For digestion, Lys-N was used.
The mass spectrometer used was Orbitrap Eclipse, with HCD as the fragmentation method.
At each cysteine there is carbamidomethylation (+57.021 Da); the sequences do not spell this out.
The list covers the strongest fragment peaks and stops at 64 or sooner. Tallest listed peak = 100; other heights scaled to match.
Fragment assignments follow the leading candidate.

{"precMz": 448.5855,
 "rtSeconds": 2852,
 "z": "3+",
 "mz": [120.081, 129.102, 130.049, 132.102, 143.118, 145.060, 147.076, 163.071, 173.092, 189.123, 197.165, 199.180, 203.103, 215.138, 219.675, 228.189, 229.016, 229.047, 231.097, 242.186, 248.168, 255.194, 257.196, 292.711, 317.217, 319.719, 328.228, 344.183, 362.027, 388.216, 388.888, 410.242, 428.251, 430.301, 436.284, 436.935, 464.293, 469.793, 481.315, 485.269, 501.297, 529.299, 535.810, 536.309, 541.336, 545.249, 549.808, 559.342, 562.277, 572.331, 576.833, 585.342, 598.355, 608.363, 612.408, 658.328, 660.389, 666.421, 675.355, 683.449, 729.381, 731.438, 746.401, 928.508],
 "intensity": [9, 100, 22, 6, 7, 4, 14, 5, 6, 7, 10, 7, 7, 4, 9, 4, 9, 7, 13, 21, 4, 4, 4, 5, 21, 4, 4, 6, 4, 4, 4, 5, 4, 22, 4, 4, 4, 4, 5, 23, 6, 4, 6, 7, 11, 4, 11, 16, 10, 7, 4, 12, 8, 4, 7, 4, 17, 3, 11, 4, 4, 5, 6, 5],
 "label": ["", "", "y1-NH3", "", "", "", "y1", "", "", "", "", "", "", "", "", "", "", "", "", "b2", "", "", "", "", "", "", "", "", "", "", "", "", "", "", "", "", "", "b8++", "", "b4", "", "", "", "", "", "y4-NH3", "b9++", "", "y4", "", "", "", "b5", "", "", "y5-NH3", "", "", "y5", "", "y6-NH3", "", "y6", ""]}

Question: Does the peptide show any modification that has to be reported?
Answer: No, none.

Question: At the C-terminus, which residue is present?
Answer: Glutamine, symbol Q.

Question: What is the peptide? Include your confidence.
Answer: KIQDLAIRCVQ
Posterior probability: 0.99
Probably mixed in: KKLLEATELKGI/3 at m/z 448.28, with 132.102: y1; 189.123: y2; 257.196: b2; 317.217: y3; 430.301: y4; 559.342: y5; 612.408: b5; 660.389: y6